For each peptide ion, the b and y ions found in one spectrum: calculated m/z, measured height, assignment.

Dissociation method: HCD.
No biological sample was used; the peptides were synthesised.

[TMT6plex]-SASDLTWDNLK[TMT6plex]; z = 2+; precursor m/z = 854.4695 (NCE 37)
m/z:317.20; h:220; assignment:b1
m/z:376.28; h:509; assignment:y1
m/z:388.24; h:180; assignment:b2
m/z:475.27; h:110; assignment:b3
m/z:489.36; h:170; assignment:y2
m/z:590.30; h:999; assignment:b4
m/z:603.40; h:599; assignment:y3
m/z:703.38; h:280; assignment:b5
m/z:718.43; h:220; assignment:y4
m/z:804.43; h:340; assignment:b6
m/z:904.51; h:200; assignment:y5
m/z:990.51; h:60; assignment:b7
m/z:1005.56; h:160; assignment:y6
m/z:1105.54; h:390; assignment:b8
m/z:1118.64; h:210; assignment:y7
m/z:1219.58; h:170; assignment:b9
m/z:1233.67; h:40; assignment:y8
m/z:1320.70; h:70; assignment:y9
m/z:1332.66; h:80; assignment:b10
m/z:1391.74; h:60; assignment:y10

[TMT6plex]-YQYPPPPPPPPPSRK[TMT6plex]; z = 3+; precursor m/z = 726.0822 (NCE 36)
m/z:376.28; h:50; assignment:y1
m/z:393.23; h:100; assignment:b1
m/z:407.26; h:10; assignment:y5 2+
m/z:455.79; h:70; assignment:y6 2+
m/z:504.31; h:200; assignment:y7 2+
m/z:521.29; h:509; assignment:b2
m/z:552.84; h:230; assignment:y8 2+
m/z:601.37; h:180; assignment:y9 2+
m/z:649.89; h:110; assignment:y10 2+
m/z:684.36; h:999; assignment:b3
m/z:698.42; h:40; assignment:y11 2+
m/z:716.46; h:20; assignment:y4
m/z:746.95; h:20; assignment:y12 2+
m/z:781.41; h:50; assignment:b4
m/z:813.51; h:50; assignment:y5
m/z:878.46; h:10; assignment:b5
m/z:910.57; h:130; assignment:y6
m/z:1007.62; h:210; assignment:y7
m/z:1104.67; h:190; assignment:y8
m/z:1201.73; h:110; assignment:y9
m/z:1298.78; h:40; assignment:y10
m/z:1395.83; h:10; assignment:y11

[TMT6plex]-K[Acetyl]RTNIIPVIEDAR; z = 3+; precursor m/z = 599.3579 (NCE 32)
m/z:175.12; h:70; assignment:y1
m/z:246.16; h:999; assignment:y2
m/z:278.69; h:20; assignment:b2 2+
m/z:361.18; h:40; assignment:y3
m/z:386.24; h:60; assignment:b4 2+
m/z:400.22; h:50; assignment:y7 2+
m/z:442.78; h:160; assignment:b5 2+
m/z:490.23; h:10; assignment:y4
m/z:499.32; h:290; assignment:b6 2+
m/z:547.85; h:50; assignment:b7 2+
m/z:597.38; h:160; assignment:b8 2+
m/z:603.31; h:50; assignment:y5
m/z:653.92; h:60; assignment:b9 2+
m/z:702.38; h:20; assignment:y6
m/z:718.45; h:40; assignment:b10 2+
m/z:775.96; h:420; assignment:b11 2+
m/z:799.43; h:240; assignment:y7
m/z:811.48; h:10; assignment:b12 2+
m/z:884.55; h:30; assignment:b5
m/z:912.51; h:10; assignment:y8
m/z:997.64; h:50; assignment:b6

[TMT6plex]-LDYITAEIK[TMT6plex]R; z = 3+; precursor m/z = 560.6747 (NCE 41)
m/z:175.12; h:549; assignment:y1
m/z:266.69; h:20; assignment:y2 2+
m/z:323.23; h:230; assignment:y3 2+
m/z:343.25; h:160; assignment:b1
m/z:387.76; h:20; assignment:y4 2+
m/z:423.27; h:70; assignment:y5 2+
m/z:458.28; h:999; assignment:b2
m/z:473.80; h:70; assignment:y6 2+
m/z:530.34; h:80; assignment:y7 2+
m/z:532.38; h:40; assignment:y2
m/z:611.87; h:390; assignment:y8 2+
m/z:621.34; h:799; assignment:b3
m/z:645.46; h:80; assignment:y3
m/z:669.38; h:210; assignment:y9 2+
m/z:734.43; h:290; assignment:b4
m/z:774.50; h:70; assignment:y4
m/z:835.48; h:140; assignment:b5
m/z:845.54; h:110; assignment:y5
m/z:906.51; h:110; assignment:b6
m/z:946.59; h:290; assignment:y6
m/z:1035.56; h:170; assignment:b7
m/z:1059.67; h:110; assignment:y7
m/z:1148.64; h:40; assignment:b8
m/z:1222.74; h:40; assignment:y8
m/z:1337.76; h:80; assignment:y9

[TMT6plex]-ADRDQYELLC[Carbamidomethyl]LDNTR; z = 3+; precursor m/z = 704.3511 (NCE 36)
m/z:175.12; h:320; assignment:y1
m/z:276.17; h:90; assignment:y2
m/z:286.67; h:80; assignment:b3 2+
m/z:301.21; h:40; assignment:b1
m/z:344.18; h:539; assignment:b4 2+
m/z:389.68; h:20; assignment:y6 2+
m/z:390.21; h:999; assignment:y3
m/z:408.21; h:110; assignment:b5 2+
m/z:416.23; h:150; assignment:b2
m/z:489.75; h:100; assignment:b6 2+
m/z:505.24; h:190; assignment:y4
m/z:554.27; h:969; assignment:b7 2+
m/z:610.81; h:759; assignment:b8 2+
m/z:618.32; h:230; assignment:y5
m/z:667.35; h:669; assignment:b9 2+
m/z:687.36; h:240; assignment:b4
m/z:747.37; h:549; assignment:b10 2+
m/z:778.35; h:729; assignment:y6
m/z:803.91; h:120; assignment:b11 2+
m/z:848.41; h:320; assignment:y13 2+
m/z:861.42; h:879; assignment:b12 2+
m/z:891.44; h:410; assignment:y7
m/z:905.92; h:30; assignment:y14 2+
m/z:918.44; h:160; assignment:b13 2+
m/z:968.97; h:180; assignment:b14 2+
m/z:1004.52; h:430; assignment:y8
m/z:1107.53; h:140; assignment:b7
m/z:1133.56; h:200; assignment:y9
m/z:1220.61; h:110; assignment:b8
m/z:1296.63; h:120; assignment:y10
m/z:1333.69; h:60; assignment:b9
m/z:1424.68; h:110; assignment:y11
m/z:1539.71; h:20; assignment:y12

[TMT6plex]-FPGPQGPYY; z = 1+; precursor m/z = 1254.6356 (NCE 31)
m/z:345.14; h:20; assignment:y2
m/z:377.24; h:290; assignment:b1
m/z:442.20; h:50; assignment:y3
m/z:474.29; h:40; assignment:b2
m/z:499.22; h:70; assignment:y4
m/z:531.31; h:130; assignment:b3
m/z:627.28; h:10; assignment:y5
m/z:628.37; h:10; assignment:b4
m/z:724.33; h:230; assignment:y6
m/z:756.42; h:170; assignment:b5
m/z:781.35; h:90; assignment:y7
m/z:813.45; h:140; assignment:b6
m/z:878.40; h:999; assignment:y8
m/z:910.50; h:10; assignment:b7
m/z:1073.56; h:60; assignment:b8

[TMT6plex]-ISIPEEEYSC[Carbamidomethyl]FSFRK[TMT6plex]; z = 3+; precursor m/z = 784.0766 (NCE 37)
m/z:340.23; h:20; assignment:y3 2+
m/z:343.25; h:380; assignment:b1
m/z:376.28; h:829; assignment:y1
m/z:430.29; h:450; assignment:b2
m/z:457.28; h:40; assignment:y5 2+
m/z:532.38; h:40; assignment:y2
m/z:543.37; h:410; assignment:b3
m/z:580.81; h:30; assignment:y7 2+
m/z:726.86; h:120; assignment:y9 2+
m/z:766.48; h:160; assignment:y4
m/z:769.47; h:110; assignment:b5
m/z:791.38; h:120; assignment:y10 2+
m/z:855.90; h:30; assignment:y11 2+
m/z:898.51; h:100; assignment:b6
m/z:904.43; h:999; assignment:y12 2+
m/z:913.55; h:40; assignment:y5
m/z:960.97; h:90; assignment:y13 2+
m/z:987.98; h:40; assignment:b14 2+
m/z:1004.49; h:210; assignment:y14 2+
m/z:1027.55; h:90; assignment:b7
m/z:1073.58; h:50; assignment:y6
m/z:1160.61; h:70; assignment:y7
m/z:1190.61; h:50; assignment:b8
m/z:1277.65; h:20; assignment:b9
m/z:1323.67; h:50; assignment:y8
m/z:1807.85; h:90; assignment:y12

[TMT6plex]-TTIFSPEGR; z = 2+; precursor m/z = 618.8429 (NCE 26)
m/z:175.12; h:100; assignment:y1
m/z:232.14; h:999; assignment:y2
m/z:331.22; h:190; assignment:b1
m/z:432.27; h:80; assignment:b2
m/z:458.24; h:60; assignment:y4
m/z:545.27; h:80; assignment:y5
m/z:545.35; h:170; assignment:b3
m/z:692.34; h:150; assignment:y6
m/z:692.42; h:110; assignment:b4
m/z:779.45; h:290; assignment:b5
m/z:805.42; h:90; assignment:y7
m/z:906.47; h:170; assignment:y8
m/z:1005.55; h:779; assignment:b7
m/z:1062.57; h:100; assignment:b8

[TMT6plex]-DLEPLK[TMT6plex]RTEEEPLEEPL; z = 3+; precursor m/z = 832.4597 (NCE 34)
m/z:132.10; h:100; assignment:y1
m/z:229.15; h:999; assignment:y2
m/z:345.20; h:200; assignment:b1
m/z:458.28; h:70; assignment:b2
m/z:577.86; h:30; assignment:b6 2+
m/z:587.32; h:200; assignment:b3
m/z:655.91; h:30; assignment:b7 2+
m/z:684.38; h:10; assignment:b4
m/z:770.96; h:50; assignment:b9 2+
m/z:797.46; h:10; assignment:b5
m/z:835.48; h:100; assignment:b10 2+
m/z:900.00; h:190; assignment:b11 2+
m/z:948.53; h:100; assignment:b12 2+
m/z:1005.07; h:100; assignment:b13 2+
m/z:1069.59; h:240; assignment:b14 2+
m/z:1134.11; h:120; assignment:b15 2+